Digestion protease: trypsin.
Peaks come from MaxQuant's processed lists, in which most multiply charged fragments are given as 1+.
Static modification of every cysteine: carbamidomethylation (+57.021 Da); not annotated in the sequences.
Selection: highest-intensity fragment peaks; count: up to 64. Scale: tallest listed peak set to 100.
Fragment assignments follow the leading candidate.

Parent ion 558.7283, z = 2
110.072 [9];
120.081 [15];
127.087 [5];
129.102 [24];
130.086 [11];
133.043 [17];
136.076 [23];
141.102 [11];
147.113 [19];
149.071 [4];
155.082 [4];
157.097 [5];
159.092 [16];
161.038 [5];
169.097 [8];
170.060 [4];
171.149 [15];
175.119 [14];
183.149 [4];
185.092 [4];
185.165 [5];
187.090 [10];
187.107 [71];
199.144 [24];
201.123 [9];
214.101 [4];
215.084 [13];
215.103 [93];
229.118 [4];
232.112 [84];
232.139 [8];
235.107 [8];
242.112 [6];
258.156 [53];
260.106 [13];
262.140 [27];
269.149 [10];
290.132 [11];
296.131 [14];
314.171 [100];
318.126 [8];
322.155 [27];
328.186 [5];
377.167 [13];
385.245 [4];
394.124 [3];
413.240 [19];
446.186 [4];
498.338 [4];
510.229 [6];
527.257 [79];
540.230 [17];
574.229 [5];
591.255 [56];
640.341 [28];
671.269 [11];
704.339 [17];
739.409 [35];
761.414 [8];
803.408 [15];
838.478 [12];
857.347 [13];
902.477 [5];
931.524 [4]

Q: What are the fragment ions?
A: a2 = 232.112, y2 = 262.140, y1-H2O = 129.102, imm(Y) = 136.076, y1 = 147.113, a1 = 133.043, y4 = 540.230, imm(W) = 159.092, b2 = 260.106, y6 = 857.347, y3 = 377.167, y1-NH3 = 130.086, y5 = 671.269, b3 = 446.186, YDD internal = 394.124

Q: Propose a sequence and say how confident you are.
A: CVWMYDDK
How sure: 99%

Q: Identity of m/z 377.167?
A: At m/z 377.167: y3, corresponding to the last 3 residues (DDK), charge 1+.

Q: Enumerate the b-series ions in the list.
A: b2 and b3.